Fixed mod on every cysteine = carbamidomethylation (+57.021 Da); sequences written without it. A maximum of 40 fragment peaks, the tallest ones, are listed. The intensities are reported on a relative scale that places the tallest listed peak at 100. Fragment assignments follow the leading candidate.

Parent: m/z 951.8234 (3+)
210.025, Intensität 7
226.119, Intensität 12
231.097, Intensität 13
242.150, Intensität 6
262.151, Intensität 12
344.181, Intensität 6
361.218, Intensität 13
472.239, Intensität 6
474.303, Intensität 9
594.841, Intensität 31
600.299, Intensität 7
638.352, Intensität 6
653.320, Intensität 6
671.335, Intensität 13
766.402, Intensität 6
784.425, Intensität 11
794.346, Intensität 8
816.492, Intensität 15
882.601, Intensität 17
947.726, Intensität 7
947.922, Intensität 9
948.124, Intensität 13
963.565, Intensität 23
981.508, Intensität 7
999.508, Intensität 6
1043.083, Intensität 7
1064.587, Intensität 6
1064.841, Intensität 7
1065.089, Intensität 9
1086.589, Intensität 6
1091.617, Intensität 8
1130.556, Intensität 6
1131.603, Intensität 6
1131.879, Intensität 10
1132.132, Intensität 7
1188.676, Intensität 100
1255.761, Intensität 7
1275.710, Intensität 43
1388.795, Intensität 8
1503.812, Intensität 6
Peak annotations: 226.12 internal PQ, 231.10 b2, 242.15 internal LQ, 262.15 y2, 344.18 b3, 361.22 y3, 472.24 b4, 474.30 y4, 594.84 y10 2+, 600.30 b5, 638.35 y11 2+, 653.32 b6-H2O, 671.34 b6, 766.40 b7-H2O, 784.43 b7, 816.49 y7, 963.57 y8, 981.51 b9-H2O, 999.51 b9, 1091.62 y9, 1130.56 b10, 1188.68 y10, 1275.71 y11, 1388.80 y12
Peptide: TELQQALSQMGYNLSPQFTQLLVSR as its M+1 isotope
Conf.: possible, 60%
Competing matches: TELQQALSQMGYN[+0.9840]LSPQFTQLLVSR - unlikely, 25%
Taxon: Homo sapiens

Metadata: This one is from Homo sapiens. Experimental condition: material: lung tissue; clinical group: lung adenocarcinoma tumor; method: nanoLC-MS/MS, Q Exactive Plus, data-dependent, label-free. Fragmentation: HCD.